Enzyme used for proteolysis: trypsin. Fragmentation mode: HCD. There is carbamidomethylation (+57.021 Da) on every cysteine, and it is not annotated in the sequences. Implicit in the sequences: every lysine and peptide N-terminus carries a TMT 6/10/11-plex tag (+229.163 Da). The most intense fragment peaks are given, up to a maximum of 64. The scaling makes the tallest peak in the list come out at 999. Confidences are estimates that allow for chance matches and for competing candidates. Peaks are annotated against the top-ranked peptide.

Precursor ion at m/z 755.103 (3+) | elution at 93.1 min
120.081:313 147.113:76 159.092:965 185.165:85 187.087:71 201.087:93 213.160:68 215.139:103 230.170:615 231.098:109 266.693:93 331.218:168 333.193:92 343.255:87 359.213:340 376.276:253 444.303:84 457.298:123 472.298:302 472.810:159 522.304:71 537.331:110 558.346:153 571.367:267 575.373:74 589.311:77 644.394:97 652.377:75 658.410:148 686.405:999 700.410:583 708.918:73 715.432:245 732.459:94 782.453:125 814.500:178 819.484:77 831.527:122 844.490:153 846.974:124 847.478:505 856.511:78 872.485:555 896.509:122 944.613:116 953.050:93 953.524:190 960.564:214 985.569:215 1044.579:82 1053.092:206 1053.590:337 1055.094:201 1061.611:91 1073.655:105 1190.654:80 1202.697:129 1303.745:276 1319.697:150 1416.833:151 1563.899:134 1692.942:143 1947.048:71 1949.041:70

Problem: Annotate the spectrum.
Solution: 230.170 (tag ion); 700.410 (b4); 847.478 (b5); 359.213 (b1); 120.081 (imm. F); 472.298 (b2); 1303.745 (y9); 571.367 (b3); 376.276 (y1); 715.432 (y4-NH3); 960.564 (b6); 814.500 (y5-NH3); 331.218 (y3^2+); 472.810 (y6^2+); 1416.833 (y10); 1319.697 (b9); 1692.942 (y12); 1563.899 (y11); 1202.697 (y8); 782.453 (y11^2+); 846.974 (y12^2+); 896.509 (y13^2+); 831.527 (y5); 944.613 (y6); 537.331 (y7^2+); 231.098 (TE internal); 1073.655 (y7); 215.139 (LT internal); 644.394 (y3-NH3); 732.459 (y4); 201.087 (AE internal); 266.693 (y2^2+); 953.050 (y14^2+); 1061.611 (b7); 185.165 (LV-CO internal); 444.303 (a2); 1190.654 (b8); 819.484 (a5); 652.377 (y9^2+); 708.918 (y10^2+); 213.160 (LV internal)

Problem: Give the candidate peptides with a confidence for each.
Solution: ELVEFLTEEIVAERK
Confidence in the match: 99%

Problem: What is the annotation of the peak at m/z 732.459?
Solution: Peak m/z 732.459 -> y4: the last 4 residues (AERK), charge 1+.